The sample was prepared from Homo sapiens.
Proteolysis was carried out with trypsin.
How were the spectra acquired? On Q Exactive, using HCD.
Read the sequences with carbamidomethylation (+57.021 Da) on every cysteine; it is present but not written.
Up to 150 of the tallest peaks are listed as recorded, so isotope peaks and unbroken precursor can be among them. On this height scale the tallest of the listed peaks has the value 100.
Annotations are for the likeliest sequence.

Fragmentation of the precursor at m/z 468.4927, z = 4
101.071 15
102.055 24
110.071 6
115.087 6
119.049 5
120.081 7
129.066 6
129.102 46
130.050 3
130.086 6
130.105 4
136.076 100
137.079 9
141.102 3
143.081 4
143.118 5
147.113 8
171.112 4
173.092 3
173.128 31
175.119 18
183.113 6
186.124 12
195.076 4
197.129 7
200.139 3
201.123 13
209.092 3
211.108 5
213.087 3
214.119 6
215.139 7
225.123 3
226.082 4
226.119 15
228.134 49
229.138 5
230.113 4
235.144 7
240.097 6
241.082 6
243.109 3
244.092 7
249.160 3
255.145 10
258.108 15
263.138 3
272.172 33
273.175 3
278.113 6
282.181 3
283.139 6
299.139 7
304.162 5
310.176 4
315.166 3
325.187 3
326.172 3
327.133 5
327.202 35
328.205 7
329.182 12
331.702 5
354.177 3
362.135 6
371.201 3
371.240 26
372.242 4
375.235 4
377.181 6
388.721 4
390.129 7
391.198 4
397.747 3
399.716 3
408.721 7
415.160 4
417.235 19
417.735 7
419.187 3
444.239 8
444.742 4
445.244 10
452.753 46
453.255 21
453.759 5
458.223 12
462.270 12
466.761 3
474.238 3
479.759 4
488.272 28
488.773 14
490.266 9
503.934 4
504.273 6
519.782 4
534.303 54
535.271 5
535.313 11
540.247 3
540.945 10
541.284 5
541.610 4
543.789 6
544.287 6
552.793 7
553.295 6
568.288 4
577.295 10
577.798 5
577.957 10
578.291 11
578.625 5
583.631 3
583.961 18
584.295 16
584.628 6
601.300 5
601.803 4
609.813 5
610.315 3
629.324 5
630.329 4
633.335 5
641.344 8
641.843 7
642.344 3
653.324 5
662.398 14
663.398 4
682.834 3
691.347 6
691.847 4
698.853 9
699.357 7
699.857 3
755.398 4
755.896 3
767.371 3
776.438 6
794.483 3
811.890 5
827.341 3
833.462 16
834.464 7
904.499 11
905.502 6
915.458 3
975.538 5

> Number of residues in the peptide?
A total of 16 residues.

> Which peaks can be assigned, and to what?
101.071 internal AG-CO, 102.055 Imm-E, 115.087 internal AA-CO, 129.066 internal AG, 136.076 Imm-Y, 137.079 Imm-Y isotope, 143.081 internal AA, 175.119 y1, 186.124 y3^2+, 197.129 internal VP, 200.139 a2, 211.108 b2-NH3, 214.119 internal NV, 226.082 internal NE-H2O, 228.134 b2, 229.138 b2 isotope, 235.144 internal VY-CO, 243.109 internal AGN, 244.092 internal NE, 255.145 y2-NH3, 263.138 internal VY, 272.172 y2, 273.175 y2 isotope, 278.113 internal YN, 299.139 internal YY-CO, 310.176 b3-NH3, 327.133 internal YY, 327.202 b3, 328.205 b3 isotope, 331.702 y5^2+, 371.201 internal AGNK, 371.240 y3, 372.242 y3 isotope, 377.181 internal NVY, 388.721 y6^2+, 408.721 y7-NH3^2+, 417.235 y7^2+, 417.735 y7^2+ isotope, 444.239 y8-NH3^2+, 444.742 y8-NH3^2+ isotope, 452.753 y8^2+, 453.255 y8^2+ isotope, 453.759 y8^2+ 2nd isotope, 462.270 a4, 479.759 y9-NH3^2+, 488.272 y9^2+, 488.773 y9^2+ isotope, 490.266 b4, 534.303 y4, 540.247 internal NVYY, 543.789 y10-H2O^2+, 544.287 y10-H2O^2+ isotope, 552.793 y10^2+, 553.295 y10^2+ isotope, 601.300 y11-NH3^2+, 601.803 y11-NH3^2+ isotope, 609.813 y11^2+, 610.315 y11^2+ isotope, 653.324 b5, 662.398 y5, 663.398 y5 isotope, 682.834 y12-NH3^2+, 691.347 y12^2+, 691.847 y12^2+ isotope, 767.371 b6, 776.438 y6, 833.462 y7, 834.464 y7 isotope, 904.499 y8, 905.502 y8 isotope, 975.538 y9

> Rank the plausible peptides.
INVYYNEAAGNKYVPR [confident]

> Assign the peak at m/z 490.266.
mz=490.266; ion=b4; description=the first 4 residues (INVY), charge 1+

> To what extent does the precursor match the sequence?
The deviation from the calculated m/z of 468.4916 is +2.3 ppm.

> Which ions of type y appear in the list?
y1, y2, y3, y4, y5, y6, y7, y8, y9, y10, y11 and y12.

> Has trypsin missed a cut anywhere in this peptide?
The sequence shows 1: after K12.